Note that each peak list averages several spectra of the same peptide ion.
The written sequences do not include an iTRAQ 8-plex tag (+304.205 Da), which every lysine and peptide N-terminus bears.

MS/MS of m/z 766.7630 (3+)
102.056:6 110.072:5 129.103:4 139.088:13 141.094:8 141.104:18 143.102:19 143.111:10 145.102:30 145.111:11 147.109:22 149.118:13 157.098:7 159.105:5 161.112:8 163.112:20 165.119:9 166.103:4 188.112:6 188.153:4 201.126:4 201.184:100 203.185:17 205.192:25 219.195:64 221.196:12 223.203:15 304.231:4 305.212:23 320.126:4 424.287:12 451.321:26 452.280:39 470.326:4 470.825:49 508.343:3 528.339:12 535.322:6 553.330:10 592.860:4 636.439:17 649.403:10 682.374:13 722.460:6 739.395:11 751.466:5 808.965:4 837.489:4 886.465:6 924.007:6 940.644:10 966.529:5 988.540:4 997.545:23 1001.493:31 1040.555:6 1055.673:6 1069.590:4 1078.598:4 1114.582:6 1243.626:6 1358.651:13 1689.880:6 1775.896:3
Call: FTEGFDIEN[Deamidated]GKK, probability 0.99
PTMs: deamidation on N9; Molecular formula: C83[13C]21H164N23[15N]3O31; Calculated monoisotopic mass: 2297.2671 Da; Explained intensity: 36%; Bonds covered: 10 of 11; Taxon: Escherichia coli; Order not fixed by the main ion series: G10-K11
Ions assigned:
102.056 6 Imm-E
110.072 5 ?
129.103 4 ?
139.088 13 ?
141.094 8 ?
141.104 18 ?
143.102 19 ?
143.111 10 ?
145.102 30 ?
145.111 11 ?
147.109 22 ?
149.118 13 ?
157.098 7 ?
159.105 5 ?
161.112 8 ?
163.112 20 ?
165.119 9 ?
166.103 4 ?
188.112 6 ?
188.153 4 ?
201.126 4 ?
201.184 100 ?
203.185 17 ?
205.192 25 ?
219.195 64 ?
221.196 12 ?
223.203 15 ?
304.231 4 ?
305.212 23 tag ion
320.126 4 int(GFD)
424.287 12 a1
451.321 26 y1
452.280 39 b1
470.326 4 ?
470.825 49 y3^2+
508.343 3 ?
528.339 12 y4^2+
535.322 6 b2-H2O
553.330 10 b2
592.860 4 y5^2+
636.439 17 ?
649.403 10 y6^2+
682.374 13 b3
722.460 6 ?
739.395 11 b4
751.466 5 ?
808.965 4 y9^2+
837.489 4 ?
886.465 6 b5
924.007 6 y11^2+
940.644 10 y3
966.529 5 ?
988.540 4 ?
997.545 23 ?
1001.493 31 b6
1040.555 6 ?
1055.673 6 y4
1069.590 4 ?
1078.598 4 ?
1114.582 6 b7
1243.626 6 b8
1358.651 13 b9
1689.880 6 ?
1775.896 3 ?

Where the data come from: This one is from Escherichia coli. These are HCD spectra.